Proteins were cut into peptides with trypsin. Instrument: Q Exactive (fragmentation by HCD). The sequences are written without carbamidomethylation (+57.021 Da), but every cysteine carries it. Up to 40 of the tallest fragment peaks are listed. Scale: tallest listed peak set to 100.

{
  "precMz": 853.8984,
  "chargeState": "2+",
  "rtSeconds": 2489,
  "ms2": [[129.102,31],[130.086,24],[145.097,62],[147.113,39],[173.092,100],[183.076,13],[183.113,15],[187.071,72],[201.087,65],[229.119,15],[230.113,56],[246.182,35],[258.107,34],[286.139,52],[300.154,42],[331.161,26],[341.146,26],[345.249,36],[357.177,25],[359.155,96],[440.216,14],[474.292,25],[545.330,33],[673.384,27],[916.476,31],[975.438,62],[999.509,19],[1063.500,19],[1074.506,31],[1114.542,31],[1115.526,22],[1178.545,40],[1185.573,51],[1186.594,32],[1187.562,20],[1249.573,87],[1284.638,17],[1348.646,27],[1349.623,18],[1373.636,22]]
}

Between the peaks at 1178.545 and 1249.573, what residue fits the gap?
A gap of 71.028 fits alanine (A), residue mass 71.037.

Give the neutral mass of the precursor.
That works out to 1705.782 Da: (m/z − 1.00728) × 2.

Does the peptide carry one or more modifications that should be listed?
Yes, oxidation on M8.

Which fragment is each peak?
147.113 [y1+]; 246.182 [y2+]; 345.249 [y3+]; 474.292 [y4+]; 545.330 [y5+]; 673.384 [y6+]; 916.476 [y8+]; 1063.500 [y9+]; 1178.545 [y10+]; 1249.573 [y11+]; 1348.646 [y12+]; 173.092 [b2+]; 230.113 [b3+]; 359.155 [b4+]; 129.102 [y1-H2O+]; 130.086 [y1-NH3+]; 999.509 [y9-CH4SO+]; 1114.542 [y10-CH4SO+]; 1185.573 [y11-CH4SO+]; 1284.638 [y12-CH4SO+]; 341.146 [b4-H2O+]; 440.216 [b5-H2O+]; 145.097 [a2+]; 331.161 [a4+]; 183.076 [int AE-H2O]; 187.071 [int GE]; 201.087 [int AE]; 229.119 [int EV]; 258.107 [int EQ]; 286.139 [int GEV]; 300.154 [int EVA]; 357.177 [int AGEV]

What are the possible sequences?
TAGEVADM[+15.9949]NEQAEVVK (99%)